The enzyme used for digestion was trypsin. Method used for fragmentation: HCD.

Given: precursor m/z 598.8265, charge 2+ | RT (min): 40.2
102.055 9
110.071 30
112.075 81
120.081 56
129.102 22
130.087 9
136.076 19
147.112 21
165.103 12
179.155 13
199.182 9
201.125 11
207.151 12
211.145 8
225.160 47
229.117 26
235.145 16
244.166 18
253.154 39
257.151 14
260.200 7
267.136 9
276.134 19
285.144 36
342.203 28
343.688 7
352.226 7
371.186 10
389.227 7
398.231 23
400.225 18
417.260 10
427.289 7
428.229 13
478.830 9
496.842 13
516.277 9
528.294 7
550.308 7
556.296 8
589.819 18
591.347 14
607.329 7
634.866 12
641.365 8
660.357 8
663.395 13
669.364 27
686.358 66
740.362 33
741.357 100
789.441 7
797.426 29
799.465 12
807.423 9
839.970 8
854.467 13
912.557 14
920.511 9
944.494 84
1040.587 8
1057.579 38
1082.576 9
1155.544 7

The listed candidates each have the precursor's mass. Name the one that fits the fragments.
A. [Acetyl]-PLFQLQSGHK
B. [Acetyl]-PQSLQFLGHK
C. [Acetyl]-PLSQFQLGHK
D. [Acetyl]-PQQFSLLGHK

The answer is A, [Acetyl]-PLFQLQSGHK.

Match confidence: 99%
Explained peaks: 944.494 -> y8+, 112.075 -> a1+, 120.081 -> F immonium, 225.160 -> a2+, 253.154 -> b2+, 1057.579 -> y9+, 110.071 -> H immonium, 797.426 -> y7+, 669.364 -> y6+, 129.102 -> y1-H2O+, 147.112 -> y1+, 276.134 -> internal FQ, 400.225 -> b3+, 589.819 -> p-H2O++, 235.145 -> b2-H2O+, 428.229 -> y4+, 130.087 -> y1-NH3+, 641.365 -> b5+